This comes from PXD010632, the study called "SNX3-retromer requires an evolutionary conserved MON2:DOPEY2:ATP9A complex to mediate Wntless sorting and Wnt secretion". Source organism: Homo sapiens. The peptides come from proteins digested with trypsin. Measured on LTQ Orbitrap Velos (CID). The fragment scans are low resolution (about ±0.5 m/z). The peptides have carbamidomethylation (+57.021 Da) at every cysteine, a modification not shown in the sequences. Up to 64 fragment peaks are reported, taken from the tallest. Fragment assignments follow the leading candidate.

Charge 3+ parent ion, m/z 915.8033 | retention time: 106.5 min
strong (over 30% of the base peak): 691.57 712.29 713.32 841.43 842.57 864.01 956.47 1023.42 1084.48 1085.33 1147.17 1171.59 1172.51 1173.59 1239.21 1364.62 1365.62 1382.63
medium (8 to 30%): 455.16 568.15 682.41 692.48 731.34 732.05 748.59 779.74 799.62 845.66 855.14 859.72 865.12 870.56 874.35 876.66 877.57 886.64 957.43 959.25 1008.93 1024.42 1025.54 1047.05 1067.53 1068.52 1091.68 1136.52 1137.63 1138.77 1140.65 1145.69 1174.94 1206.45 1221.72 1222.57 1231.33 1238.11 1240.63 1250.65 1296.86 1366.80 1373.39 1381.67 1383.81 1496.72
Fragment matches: 691.57 [y12^2] | 1171.59 [y10] | 956.47 [y8] | 1364.62 [b12] | 841.43 [y7] | 1023.42 [b9] | 1239.21 [b22^2] | 1084.48 [y9] | 1365.62 [b12 13C] | 712.29 [y6] | 957.43 [y8 13C] | 1381.67 [y12] | 1206.45 [y21^2] | 1136.52 [b10] | 876.66 [b8] | 731.34 [b13^2] | 1024.42 [b9 13C] | 1067.53 [y9-NH3] | 568.15 [y4] | 748.59 [y13^2] | 455.16 [y3] | 886.64 [b16-H2O^2] | 1250.65 [b11]
ID: K[Label:13C(6)15N(2)]VVGQQDLM[Oxidation]INNPLSQDEGSLWNK[Label:13C(6)15N(2)]
Match confidence: secure, 99%
Elemental formula: C105[13C]12H189N29[15N]4O40S | Calculated mass: 2744.3774 Da | Bond coverage: 15 of 23 | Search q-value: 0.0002 | Protein's organism: Homo sapiens | Measured neutral mass: 2744.388 Da | Order not shown by the fragments: K1-V3, G4-L8, G19-S20, N23-K24